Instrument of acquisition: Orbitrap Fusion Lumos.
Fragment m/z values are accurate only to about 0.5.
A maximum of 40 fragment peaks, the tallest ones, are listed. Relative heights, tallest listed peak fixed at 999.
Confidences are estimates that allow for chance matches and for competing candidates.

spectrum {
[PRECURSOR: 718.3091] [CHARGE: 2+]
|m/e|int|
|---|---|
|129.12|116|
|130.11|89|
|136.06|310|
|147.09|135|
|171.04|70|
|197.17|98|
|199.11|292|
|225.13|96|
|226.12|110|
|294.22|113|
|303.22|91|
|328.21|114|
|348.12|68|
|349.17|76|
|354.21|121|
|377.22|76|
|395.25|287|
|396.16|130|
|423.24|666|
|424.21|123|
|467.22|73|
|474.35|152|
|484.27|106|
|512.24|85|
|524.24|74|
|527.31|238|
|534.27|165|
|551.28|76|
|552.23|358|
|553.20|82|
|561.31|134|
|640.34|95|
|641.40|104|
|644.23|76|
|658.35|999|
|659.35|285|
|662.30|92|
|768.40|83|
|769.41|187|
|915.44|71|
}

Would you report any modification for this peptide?
Yes, record cyclisation to pyroglutamate on the N-terminus and phosphorylation on S3.

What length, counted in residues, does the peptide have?
A total of 13 residues.

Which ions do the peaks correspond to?
m/z 147.09: y1 +K
m/z 303.22: y3 +GV
m/z 474.35: y5 +GN
m/z 561.31: y6 +S
m/z 658.35: y7 +P
m/z 915.44: y9 +EQ
m/z 225.13: b2 +(-17.03)-QL
m/z 129.12: y1-H2O
m/z 640.34: y7-H2O
m/z 641.40: y7-NH3
m/z 768.40: y8-H2O
m/z 769.41: y8-NH3
m/z 294.22: b3-H3PO4
m/z 423.24: b4-H3PO4
m/z 552.23: b5-H3PO4
m/z 197.17: a2
m/z 424.21: b4-H3PO4 isotope
m/z 553.20: b5-H3PO4 isotope
m/z 659.35: y7 isotope

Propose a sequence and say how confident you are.
(-17.03)-QLS(+79.97)EEQPSGNGVK (prob. 99%)

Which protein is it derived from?
mRNA (2'-O-methyladenosine-N(6)-)-methyltransferase (Pcif1, P59114), residues 114 to 126.